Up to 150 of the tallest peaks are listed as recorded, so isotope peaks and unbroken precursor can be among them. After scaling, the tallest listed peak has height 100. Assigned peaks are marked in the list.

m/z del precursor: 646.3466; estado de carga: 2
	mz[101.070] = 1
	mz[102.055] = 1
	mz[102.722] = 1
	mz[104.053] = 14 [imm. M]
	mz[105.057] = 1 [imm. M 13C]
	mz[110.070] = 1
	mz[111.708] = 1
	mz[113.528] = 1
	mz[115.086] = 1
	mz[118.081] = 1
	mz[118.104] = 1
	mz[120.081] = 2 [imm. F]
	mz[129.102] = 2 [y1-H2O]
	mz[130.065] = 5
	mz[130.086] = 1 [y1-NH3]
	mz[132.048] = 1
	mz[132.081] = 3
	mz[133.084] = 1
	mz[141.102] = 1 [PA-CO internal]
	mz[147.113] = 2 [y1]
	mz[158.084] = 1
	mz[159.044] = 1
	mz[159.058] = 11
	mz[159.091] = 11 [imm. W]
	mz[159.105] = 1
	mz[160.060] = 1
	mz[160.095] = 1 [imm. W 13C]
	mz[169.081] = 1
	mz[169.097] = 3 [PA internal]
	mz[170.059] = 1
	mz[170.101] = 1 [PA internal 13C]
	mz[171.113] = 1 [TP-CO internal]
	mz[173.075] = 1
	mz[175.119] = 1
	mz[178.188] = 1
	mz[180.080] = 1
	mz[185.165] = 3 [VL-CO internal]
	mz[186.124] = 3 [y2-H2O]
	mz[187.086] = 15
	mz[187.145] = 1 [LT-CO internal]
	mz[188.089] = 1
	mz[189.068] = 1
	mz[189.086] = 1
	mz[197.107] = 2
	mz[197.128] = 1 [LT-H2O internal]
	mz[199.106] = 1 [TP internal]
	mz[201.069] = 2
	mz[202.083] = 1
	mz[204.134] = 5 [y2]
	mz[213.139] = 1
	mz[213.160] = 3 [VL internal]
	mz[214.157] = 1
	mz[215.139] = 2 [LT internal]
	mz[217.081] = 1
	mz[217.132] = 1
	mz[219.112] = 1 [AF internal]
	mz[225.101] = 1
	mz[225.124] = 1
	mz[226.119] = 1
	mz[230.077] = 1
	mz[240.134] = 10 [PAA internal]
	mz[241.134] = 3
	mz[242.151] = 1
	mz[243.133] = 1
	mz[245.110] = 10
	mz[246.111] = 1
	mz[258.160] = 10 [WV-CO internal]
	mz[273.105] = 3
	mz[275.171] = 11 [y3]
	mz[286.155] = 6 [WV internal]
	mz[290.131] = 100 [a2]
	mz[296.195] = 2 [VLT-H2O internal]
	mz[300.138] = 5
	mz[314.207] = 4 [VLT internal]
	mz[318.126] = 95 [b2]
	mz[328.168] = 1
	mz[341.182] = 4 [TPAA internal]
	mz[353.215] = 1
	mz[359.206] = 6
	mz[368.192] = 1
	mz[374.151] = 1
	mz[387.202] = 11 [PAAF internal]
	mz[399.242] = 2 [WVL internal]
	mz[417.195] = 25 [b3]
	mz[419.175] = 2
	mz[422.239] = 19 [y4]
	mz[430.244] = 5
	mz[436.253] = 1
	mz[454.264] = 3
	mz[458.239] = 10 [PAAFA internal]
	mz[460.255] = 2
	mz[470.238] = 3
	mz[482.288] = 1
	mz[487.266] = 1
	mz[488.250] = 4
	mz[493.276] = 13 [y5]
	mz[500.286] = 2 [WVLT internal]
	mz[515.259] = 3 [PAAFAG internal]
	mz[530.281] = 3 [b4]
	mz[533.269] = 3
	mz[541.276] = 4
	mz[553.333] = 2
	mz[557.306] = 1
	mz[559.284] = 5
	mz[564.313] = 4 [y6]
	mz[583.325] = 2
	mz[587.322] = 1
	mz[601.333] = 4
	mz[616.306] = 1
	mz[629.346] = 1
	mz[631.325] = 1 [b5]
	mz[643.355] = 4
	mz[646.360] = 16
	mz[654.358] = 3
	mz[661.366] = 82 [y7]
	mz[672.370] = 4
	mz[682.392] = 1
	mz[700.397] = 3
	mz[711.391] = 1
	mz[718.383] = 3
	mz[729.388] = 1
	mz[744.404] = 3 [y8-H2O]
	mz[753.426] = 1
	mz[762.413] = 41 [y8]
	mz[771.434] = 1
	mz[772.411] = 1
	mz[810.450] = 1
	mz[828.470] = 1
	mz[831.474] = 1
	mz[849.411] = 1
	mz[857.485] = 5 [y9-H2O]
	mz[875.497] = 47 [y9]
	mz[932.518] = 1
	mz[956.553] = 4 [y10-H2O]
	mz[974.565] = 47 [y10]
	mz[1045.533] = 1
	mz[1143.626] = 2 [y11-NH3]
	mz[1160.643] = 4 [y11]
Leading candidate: MWVLTPAAFAGK
Conf.: 99%
Mass error: -0.6 ppm
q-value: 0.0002
Neutral mass: 1290.679 Da

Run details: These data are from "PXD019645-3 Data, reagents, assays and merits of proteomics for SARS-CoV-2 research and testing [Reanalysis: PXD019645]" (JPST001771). Proteolytic enzyme: trypsin. The experiment used Orbitrap Fusion Lumos as its mass spectrometer.